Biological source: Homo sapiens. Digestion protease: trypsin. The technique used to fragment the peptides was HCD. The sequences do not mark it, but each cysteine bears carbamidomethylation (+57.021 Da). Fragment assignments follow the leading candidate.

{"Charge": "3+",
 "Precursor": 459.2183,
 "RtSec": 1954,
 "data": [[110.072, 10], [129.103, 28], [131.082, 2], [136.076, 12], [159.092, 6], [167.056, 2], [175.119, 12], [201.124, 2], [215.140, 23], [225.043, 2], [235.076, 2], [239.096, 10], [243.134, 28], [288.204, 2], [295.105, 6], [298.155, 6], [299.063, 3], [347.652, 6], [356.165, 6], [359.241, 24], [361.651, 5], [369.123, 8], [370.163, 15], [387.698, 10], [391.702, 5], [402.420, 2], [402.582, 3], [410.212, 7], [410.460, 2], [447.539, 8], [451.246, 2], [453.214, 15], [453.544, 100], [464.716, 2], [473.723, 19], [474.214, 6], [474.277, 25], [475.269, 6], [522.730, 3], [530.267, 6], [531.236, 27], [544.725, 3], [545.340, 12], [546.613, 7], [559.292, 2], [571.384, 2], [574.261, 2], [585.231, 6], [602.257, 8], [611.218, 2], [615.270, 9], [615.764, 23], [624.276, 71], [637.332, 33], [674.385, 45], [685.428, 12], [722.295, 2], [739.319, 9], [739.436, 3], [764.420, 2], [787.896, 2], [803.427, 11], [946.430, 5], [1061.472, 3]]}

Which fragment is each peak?
y1 +R: 175.119
y2 +L: 288.204
y3 +A: 359.241
y5 +YD: 637.332
y6²⁺ +H: 387.698
y8²⁺ +GD: 473.723
y9 +D: 1061.472
y9²⁺: 531.236
y10²⁺ +W: 624.276
b5: 602.257
b6 +H: 739.319
b6²⁺: 370.163
b9²⁺ +YDA: 544.725
y8-H2O²⁺: 464.716
y10-H2O²⁺: 615.270
y10-NH3²⁺: 615.764
b2-NH3: 298.155
b5-NH3: 585.231
b6-NH3: 722.295
b6-NH3²⁺: 361.651
a5: 574.261
prec-H2O³⁺: 453.214
prec-NH3³⁺: 453.544
imm. H: 110.072
imm. Y: 136.076
imm. W: 159.092

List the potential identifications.
KWDGDHYDALR
Estimated confidence: confident
Alternative assignments: none in contention

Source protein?
WD and tetratricopeptide repeats protein 1 (WDTC1, Q8N5D0), residues 410 to 420.